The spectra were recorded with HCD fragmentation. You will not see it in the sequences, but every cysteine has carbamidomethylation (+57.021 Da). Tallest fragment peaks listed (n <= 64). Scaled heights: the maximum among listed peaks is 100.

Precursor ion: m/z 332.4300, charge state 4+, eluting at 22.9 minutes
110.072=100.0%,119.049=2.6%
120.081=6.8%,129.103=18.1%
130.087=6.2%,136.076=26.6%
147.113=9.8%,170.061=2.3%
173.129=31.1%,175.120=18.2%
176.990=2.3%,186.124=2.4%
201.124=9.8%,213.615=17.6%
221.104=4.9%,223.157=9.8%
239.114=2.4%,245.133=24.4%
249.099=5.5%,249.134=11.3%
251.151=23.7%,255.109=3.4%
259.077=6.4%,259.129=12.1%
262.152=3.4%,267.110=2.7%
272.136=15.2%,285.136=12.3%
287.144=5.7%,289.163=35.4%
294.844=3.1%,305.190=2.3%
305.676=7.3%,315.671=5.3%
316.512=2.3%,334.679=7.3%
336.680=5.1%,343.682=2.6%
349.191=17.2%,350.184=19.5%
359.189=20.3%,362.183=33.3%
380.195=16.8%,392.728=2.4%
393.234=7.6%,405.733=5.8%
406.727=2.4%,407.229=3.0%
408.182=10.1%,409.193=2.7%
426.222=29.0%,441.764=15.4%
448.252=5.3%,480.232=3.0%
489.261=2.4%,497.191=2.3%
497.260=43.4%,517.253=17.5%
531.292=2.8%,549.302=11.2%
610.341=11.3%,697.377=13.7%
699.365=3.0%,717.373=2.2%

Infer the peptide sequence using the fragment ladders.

Precursor m/z 332.4300 at 4+ works out to 1325.691 Da neutral mass.

y ladder as read from the C-terminus, with water plus a proton (19.018) as the base:
y1 175.120: +156.102 = R
y2 289.163: +114.043 = N
y3 426.222: +137.059 = H
y4 497.260: +71.038 = A
y5 610.341: +113.081 = L/I
y6 697.377: +87.036 = S
Intact peptide (MH+) less the final y ion: 629.32 = unidentified residues

In the b series, reading runs from the N-terminus and begins at a proton (1.007):
b2 251.151: +250.144 = possibly H + L/I (order not shown)
b3 380.195: +129.044 = E
b4 517.253: +137.058 = H
b6 717.373: +200.120 = possibly L/I + S, or T + V (order not shown)

Across the two ladders, b 517.253 to the complement of y 697.377: 113.08 = L/I

These steps get as far as <gap 250.144>EHLSLAHNR, leaving the gaps open. Read L as L or I.

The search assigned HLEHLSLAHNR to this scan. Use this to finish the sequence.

250.144 = HL (calculated 250.143)
Total: 1325.695 Da calculated, 1325.691 Da from the precursor.

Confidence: 0.90
Fragment matches: 175.120: y1 | 289.163: y2 | 426.222: y3 | 213.615: y3++ | 497.260: y4 | 249.134: y4++ | 610.341: y5 | 305.676: y5++ | 697.377: y6 | 349.191: y6++ | 405.733: y7++ | 316.512: y8+++ | 251.151: b2 | 380.195: b3 | 517.253: b4 | 259.129: b4++ | 315.671: b5++ | 717.373: b6 | 359.189: b6++ | 272.136: y2-NH3 | 409.193: y3-NH3 | 480.232: y4-NH3 | 362.183: b3-H2O | 699.365: b6-H2O | 350.184: b6-H2O++ | 406.727: b7-H2O++ | 223.157: a2 | 489.261: a4 | 173.129: int. LS-CO | 201.124: int. LS | 239.114: int. EH-CO | 249.099: int. EH-H2O | 267.110: int. EH | 110.072: immonium H